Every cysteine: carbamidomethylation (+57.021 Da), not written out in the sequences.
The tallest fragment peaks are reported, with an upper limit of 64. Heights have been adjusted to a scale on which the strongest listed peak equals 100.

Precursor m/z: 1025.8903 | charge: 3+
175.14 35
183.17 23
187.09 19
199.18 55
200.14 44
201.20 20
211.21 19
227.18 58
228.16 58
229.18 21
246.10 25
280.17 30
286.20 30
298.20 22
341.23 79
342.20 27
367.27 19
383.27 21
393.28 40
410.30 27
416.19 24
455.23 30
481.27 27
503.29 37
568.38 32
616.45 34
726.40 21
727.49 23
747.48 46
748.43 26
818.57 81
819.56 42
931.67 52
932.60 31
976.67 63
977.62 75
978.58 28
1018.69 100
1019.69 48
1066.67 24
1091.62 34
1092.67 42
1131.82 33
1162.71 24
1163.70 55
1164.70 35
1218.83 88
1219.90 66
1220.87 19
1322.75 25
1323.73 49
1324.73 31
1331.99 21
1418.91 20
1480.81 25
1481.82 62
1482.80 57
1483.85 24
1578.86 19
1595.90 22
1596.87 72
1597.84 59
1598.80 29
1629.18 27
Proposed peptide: TLAAAAPDQNIFFSPLSISLSLAMLSLGAR, probability 0.99
Mods: none | Chemical formula: C139H227N35O41S | Precursor mass error: +0.5 ppm | Order not shown by the fragments: T1-I11, F12-S14, P15-L16, S26-A29
Assignments: 175.14 is y(1) | 286.20 is b(3) or y(3)-17 | 410.30 is b(5)-18 | 503.29 is y(5) | 616.45 is y(6) | 747.48 is y(7) | 748.43 is y(7) M+1 | 818.57 is y(8) | 819.56 is y(8) M+1 | 931.67 is y(9) | 932.60 is y(9) M+1 | 1018.69 is y(10) | 1019.69 is y(10) M+1 | 1066.67 is b(11) | 1131.82 is y(11) | 1218.83 is y(12) | 1219.90 is y(12) M+1 | 1331.99 is y(13) | 1418.91 is y(14) | 1629.18 is y(16)

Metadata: Cleavage enzyme: trypsin. The spectra were recorded with HCD fragmentation. Fragments were measured at unit resolution, so match them within 0.5 m/z.